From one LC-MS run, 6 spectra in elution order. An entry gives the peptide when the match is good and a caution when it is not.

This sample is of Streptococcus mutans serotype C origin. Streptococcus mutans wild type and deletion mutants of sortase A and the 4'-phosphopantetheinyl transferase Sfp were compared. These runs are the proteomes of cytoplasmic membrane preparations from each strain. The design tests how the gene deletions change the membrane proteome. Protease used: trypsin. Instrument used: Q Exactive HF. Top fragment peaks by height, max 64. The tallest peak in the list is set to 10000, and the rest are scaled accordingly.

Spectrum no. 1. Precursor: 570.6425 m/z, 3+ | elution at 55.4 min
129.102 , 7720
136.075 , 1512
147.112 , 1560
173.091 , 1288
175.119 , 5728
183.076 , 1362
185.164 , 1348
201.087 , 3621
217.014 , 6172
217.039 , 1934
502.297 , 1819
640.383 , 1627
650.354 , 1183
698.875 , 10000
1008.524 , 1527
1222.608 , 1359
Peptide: EALPHRYPMLLVDR, probability 90%
Molecular formula: C77H124N22O20S
Bonds covered: 5 of 13
Species: Streptococcus mutans
Residues whose order the peaks leave open: E1-A2, H5-L10, L11-D13
Peak labels: imm Y (136.08); a2 (173.09); y1 (175.12); b2-H2O (183.08); b2 (201.09); y4 (502.30); y10++ (650.35); y11++ (698.88)

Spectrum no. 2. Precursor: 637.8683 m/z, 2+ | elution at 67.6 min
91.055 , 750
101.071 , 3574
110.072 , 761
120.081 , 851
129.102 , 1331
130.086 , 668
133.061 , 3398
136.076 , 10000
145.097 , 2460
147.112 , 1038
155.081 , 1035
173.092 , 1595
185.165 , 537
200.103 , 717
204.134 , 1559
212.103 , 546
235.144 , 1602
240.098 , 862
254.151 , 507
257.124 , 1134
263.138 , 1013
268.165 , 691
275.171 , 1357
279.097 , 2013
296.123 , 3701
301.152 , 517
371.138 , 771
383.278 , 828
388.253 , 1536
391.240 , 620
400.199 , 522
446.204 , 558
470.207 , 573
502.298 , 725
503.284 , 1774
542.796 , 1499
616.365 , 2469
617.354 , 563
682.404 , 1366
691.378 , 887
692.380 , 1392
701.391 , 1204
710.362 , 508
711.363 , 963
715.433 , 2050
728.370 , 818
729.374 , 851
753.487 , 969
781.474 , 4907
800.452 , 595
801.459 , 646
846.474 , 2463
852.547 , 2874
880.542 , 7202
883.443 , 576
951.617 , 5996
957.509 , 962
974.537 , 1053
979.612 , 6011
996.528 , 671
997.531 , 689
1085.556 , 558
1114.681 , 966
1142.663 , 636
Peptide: LLRPAMVVVYN, probability 99%
Molecular formula: C59H99N15O14S
Bonds covered: 6 of 10
Species: Streptococcus mutans
Residues whose order the peaks leave open: L1-R3, P4-M6
Peak labels: y1 (133.06); imm Y (136.08); y2-NH3 (279.10); y2 (296.12); b3 (383.28); b7++ (391.24); b6 (682.40); b7 (781.47); a8 (852.55); b8 (880.54); a9 (951.62); b9 (979.61); a10 (1114.68); b10 (1142.66)
Probable second peptide in the scan: TAQQMVLDLAGK, charge 2, m/z 637.84; its peaks: y1 (147.11); b2 (173.09); y2 (204.13); y3 (275.17); b3 (301.15); y4 (388.25); y5 (503.28); y6 (616.37); y7 (715.43); y8 (846.47); y9 (974.54)

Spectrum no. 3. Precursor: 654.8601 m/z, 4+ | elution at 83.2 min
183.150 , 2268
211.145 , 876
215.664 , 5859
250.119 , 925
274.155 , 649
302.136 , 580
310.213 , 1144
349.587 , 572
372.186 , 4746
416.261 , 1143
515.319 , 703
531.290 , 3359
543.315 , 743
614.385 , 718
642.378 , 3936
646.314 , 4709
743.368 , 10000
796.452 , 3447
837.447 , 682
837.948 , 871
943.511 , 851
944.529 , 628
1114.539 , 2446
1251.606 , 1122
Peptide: KLTEAVPGFPIVLHGGSGIPDDQIR, probability 90%
Molecular formula: C118H190N32O35
Bonds covered: 10 of 24
Species: Streptococcus mutans
Residues whose order the peaks leave open: K1-A5, P7-G8, P10-L13, G15-I19, Q23-R25
Peak labels: internal-PI-CO (183.15); internal-PI (211.15); internal-TEA (302.14); internal-PIV (310.21); y6++ (372.19); y3 (416.26); a5 (515.32); y4 (531.29); b5 (543.32); a6 (614.39); b6 (642.38); y5 (646.31); y6 (743.37); b8 (796.45); y16++ (837.45); y16++ M+1 (837.95); b9 (943.51); y11 (1114.54); y12 (1251.61)

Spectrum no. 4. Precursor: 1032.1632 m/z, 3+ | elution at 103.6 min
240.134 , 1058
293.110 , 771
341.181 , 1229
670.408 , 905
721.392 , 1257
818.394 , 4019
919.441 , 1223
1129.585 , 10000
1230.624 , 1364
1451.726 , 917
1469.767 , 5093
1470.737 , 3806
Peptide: EYLVEMEEISESSVPAATPITPTTENTR, probability 60%
Peak labels: internal-PAA (240.13); b2 (293.11); internal-PAAT (341.18); y7 (818.39); y8 (919.44); y10 (1129.59); y11 (1230.62); y14-H2O (1451.73)

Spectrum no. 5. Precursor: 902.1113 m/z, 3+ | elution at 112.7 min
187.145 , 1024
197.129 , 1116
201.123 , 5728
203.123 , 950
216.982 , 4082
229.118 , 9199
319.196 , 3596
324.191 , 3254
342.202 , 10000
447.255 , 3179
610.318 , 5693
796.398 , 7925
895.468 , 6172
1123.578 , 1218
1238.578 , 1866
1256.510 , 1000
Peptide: EVLVPVWSEQNGQDDIVWYQATK, probability 90%
Molecular formula: C123H182N30O39
Bonds covered: 8 of 22
Residues whose order the peaks leave open: E1-V2, V4-D14, D15-I16, A21-K23
Peak labels: internal-VP (197.13); a2 (201.12); b2 (229.12); y3 (319.20); b3-H2O (324.19); b3 (342.20); y4 (447.26); y5 (610.32); y6 (796.40); y7 (895.47); y9 (1123.58)

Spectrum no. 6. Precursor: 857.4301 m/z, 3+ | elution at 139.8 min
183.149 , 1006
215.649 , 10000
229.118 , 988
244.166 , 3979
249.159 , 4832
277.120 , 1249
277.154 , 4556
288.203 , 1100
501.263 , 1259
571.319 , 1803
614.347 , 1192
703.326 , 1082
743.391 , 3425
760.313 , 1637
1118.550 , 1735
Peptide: LYFEPLTFEDVM[Oxidation]NVIELEQPK, probability 90%
Molecular formula: C119H180N24O37S
Bonds covered: 5 of 20
Species: Streptococcus mutans
Residues whose order the peaks leave open: L1-Y2, F3-I15, E18-Q19, P20-K21
Peak labels: y2 (244.17); a2 (249.16); internal-FE (277.12); b2 (277.15); y4 (501.26); y5 (614.35); internal-PLTFED (703.33); y6 (743.39)